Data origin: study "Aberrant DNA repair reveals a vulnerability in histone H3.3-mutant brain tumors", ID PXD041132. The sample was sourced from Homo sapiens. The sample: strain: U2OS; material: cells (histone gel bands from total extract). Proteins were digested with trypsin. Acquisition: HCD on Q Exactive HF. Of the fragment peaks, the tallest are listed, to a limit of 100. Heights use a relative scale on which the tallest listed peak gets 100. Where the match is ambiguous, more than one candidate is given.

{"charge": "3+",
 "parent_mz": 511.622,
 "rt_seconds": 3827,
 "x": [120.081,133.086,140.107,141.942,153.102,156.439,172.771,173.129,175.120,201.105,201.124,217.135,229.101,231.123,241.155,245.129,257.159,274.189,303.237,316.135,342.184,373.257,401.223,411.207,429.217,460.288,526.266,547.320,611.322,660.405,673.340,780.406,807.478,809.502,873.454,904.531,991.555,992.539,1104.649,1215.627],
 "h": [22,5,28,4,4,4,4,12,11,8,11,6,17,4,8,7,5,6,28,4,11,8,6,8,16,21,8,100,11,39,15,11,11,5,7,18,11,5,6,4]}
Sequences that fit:
1. ISPMLSPFISSVVR, 99%
PTMs: none | Chemical formula: C70H117N17O19S | Monoisotopic mass: 1531.8432 Da | Bonds covered: 11 of 13 | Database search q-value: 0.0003 | Source protein: BRISC and BRCA1-A complex member 2 (BABAM2, Q9NXR7) | Organism: Homo sapiens | Precursor neutral mass: 1531.844 Da | Order not shown by the fragments: I1-S2, P3-M4
Fragment ions: 175.120 [y_1] | 274.189 [y_2] | 373.257 [y_3] | 460.288 [y_4] | 547.320 [y_5] | 660.405 [y_6] | 807.478 [y_7] | 904.531 [y_8] | 991.555 [y_9] | 1104.649 [y_10] | 201.124 [b_2] | 429.217 [b_4] | 873.454 [b_8] | 257.159 [y_2-NH3] | 411.207 [b_4-H2O] | 611.322 [b_6-H2O] | 173.129 [a_2] | 401.223 [a_4] | 201.105 [int. PM-CO] | 217.135 [int. PF-CO] | 229.101 [int. PM] | 245.129 [int. PF] | 316.135 [int. SPM] | 342.184 [int. PML] | 673.340 [int. PMLSPF] | 120.081 [F immonium]